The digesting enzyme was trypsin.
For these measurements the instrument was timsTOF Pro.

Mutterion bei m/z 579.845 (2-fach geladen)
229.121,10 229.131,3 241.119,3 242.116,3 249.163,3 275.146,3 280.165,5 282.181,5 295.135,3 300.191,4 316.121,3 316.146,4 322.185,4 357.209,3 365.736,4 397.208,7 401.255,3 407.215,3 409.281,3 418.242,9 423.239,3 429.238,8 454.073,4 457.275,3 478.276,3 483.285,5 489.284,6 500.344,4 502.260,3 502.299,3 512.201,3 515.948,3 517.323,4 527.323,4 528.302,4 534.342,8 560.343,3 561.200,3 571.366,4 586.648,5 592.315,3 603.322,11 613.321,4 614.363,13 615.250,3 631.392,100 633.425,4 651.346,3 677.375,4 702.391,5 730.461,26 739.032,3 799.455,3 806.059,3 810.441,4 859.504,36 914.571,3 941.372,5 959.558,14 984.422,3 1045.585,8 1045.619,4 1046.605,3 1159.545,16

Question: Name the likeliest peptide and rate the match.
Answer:
#1 LSVEVPVLFR: 99%

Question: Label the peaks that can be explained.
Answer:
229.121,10 [?] 229.131,3 [?] 241.119,3 [?] 242.116,3 [?] 249.163,3 [?] 275.146,3 [?] 280.165,5 [?] 282.181,5 [b(3)-H2O] 295.135,3 [?] 300.191,4 [b(3)] 316.121,3 [?] 316.146,4 [?] 322.185,4 [y(2)] 357.209,3 [?] 365.736,4 [y(6)++] 397.208,7 [?] 401.255,3 [?] 407.215,3 [?] 409.281,3 [int. VPVL] 418.242,9 [y(3)-NH3] 423.239,3 [?] 429.238,8 [b(4)] 454.073,4 [?] 457.275,3 [?] 478.276,3 [?] 483.285,5 [?] 489.284,6 [?] 500.344,4 [?] 502.260,3 [?] 502.299,3 [?] 512.201,3 [?] 515.948,3 [?] 517.323,4 [y(4)-NH3] 527.323,4 [?] 528.302,4 [b(5)] 534.342,8 [y(4)] 560.343,3 [?] 561.200,3 [?] 571.366,4 [?] 586.648,5 [?] 592.315,3 [?] 603.322,11 [?] 613.321,4 [?] 614.363,13 [y(5)-NH3] 615.250,3 [?] 631.392,100 [y(5)] 633.425,4 [?] 651.346,3 [?] 677.375,4 [?] 702.391,5 [?] 730.461,26 [y(6)] 739.032,3 [?] 799.455,3 [?] 806.059,3 [?] 810.441,4 [?] 859.504,36 [y(7)] 914.571,3 [?] 941.372,5 [?] 959.558,14 [?] 984.422,3 [?] 1045.585,8 [?] 1045.619,4 [y(9)] 1046.605,3 [?] 1159.545,16 [?]

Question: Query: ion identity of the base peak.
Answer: Ion: y(5). m/z: 631.392. Corresponds to the last 5 residues (PVLFR), charge 1+.

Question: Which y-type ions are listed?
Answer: y2, y4, y5, y6, y7 and y9.

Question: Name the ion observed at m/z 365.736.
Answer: That's y(6)++ at m/z 365.736, in other words the last 6 residues (VPVLFR), charge 2+.